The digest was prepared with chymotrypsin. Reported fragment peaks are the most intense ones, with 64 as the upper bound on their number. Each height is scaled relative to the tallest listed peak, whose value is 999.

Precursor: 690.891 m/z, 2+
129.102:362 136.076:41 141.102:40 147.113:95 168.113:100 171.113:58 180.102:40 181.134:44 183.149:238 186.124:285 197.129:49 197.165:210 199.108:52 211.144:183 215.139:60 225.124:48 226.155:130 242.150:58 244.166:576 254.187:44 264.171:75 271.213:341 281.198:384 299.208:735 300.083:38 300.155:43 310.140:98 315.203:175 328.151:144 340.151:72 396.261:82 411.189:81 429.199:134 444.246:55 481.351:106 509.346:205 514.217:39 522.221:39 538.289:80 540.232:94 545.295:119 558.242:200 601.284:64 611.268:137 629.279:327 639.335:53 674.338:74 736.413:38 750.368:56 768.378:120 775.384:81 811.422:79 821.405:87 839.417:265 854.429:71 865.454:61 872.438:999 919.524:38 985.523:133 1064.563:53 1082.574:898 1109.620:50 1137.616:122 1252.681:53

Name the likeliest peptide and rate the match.
KGIPLPTETEAPK, 99%

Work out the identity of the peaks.
y1-H2O: 129.102
y1: 147.113
b2-H2O: 168.113
GI internal: 171.113
IP-CO internal: 183.149
b2: 186.124
PT internal: 199.108
IP internal: 211.144
y2-H2O: 226.155
y2: 244.166
a3: 271.213
b3-H2O: 281.198
b3: 299.208
PTE-H2O internal: 310.140
y3: 315.203
PTE internal: 328.151
b4: 396.261
PTET internal: 429.199
y4: 444.246
a5: 481.351
b5: 509.346
PLPTE internal: 538.289
y5: 545.295
PTETE internal: 558.242
PTETEA internal: 629.279
PLPTET internal: 639.335
y6: 674.338
y7: 775.384
y8-H2O: 854.429
y8: 872.438
b9-H2O: 919.524
y9: 985.523
y10-H2O: 1064.563
y10: 1082.574
a11: 1109.620
b11: 1137.616
y12: 1252.681

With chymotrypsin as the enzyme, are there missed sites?
Zero missed sites.

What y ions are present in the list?
y1, y2, y3, y4, y5, y6, y7, y8, y9, y10 and y12.